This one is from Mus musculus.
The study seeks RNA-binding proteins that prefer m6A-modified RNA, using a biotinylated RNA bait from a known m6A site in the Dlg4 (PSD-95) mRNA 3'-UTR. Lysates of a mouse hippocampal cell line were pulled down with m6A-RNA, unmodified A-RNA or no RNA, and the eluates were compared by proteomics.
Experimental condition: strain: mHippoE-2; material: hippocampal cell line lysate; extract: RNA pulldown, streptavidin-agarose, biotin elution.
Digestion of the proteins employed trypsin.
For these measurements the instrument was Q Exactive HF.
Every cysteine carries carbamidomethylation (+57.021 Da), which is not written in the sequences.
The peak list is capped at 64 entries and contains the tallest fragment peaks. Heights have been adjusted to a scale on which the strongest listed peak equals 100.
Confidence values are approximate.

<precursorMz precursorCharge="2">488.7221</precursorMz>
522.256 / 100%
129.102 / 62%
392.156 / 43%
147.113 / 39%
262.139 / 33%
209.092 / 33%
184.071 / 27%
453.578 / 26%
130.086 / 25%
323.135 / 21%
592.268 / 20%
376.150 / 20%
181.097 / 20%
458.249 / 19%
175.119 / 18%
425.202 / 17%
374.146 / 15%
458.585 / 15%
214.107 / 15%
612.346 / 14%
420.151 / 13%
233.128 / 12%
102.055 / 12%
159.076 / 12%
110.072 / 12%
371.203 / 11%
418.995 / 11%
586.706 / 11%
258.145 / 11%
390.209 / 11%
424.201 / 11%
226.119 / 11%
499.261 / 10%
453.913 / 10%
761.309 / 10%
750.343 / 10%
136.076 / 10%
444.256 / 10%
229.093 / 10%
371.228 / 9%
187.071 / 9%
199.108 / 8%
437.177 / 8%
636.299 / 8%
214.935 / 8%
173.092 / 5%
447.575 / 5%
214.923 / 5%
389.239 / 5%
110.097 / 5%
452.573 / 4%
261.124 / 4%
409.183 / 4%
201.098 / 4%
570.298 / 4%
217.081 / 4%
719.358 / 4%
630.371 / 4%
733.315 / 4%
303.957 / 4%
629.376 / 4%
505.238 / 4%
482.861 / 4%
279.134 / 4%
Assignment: EPNNPYDK
Match confidence: 0.99
Chemical formula: C42H61N11O16 | Matched intensity: 46% | Bonds covered: 7 of 7 | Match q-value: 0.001 | Stretches of unproven order: none
Explained peaks: 102.055 [a1], 129.102 [y1-H2O], 130.086 [y1-NH3], 136.076 [imm. Y], 147.113 [y1], 199.108 [a2], 209.092 [b2-H2O], 262.139 [y2], 323.135 [b3-H2O], 376.150 [internal PYD], 424.201 [y7^2], 425.202 [y3], 437.177 [b4-H2O], 522.256 [y4], 636.299 [y5], 733.315 [y6-NH3], 750.343 [y6]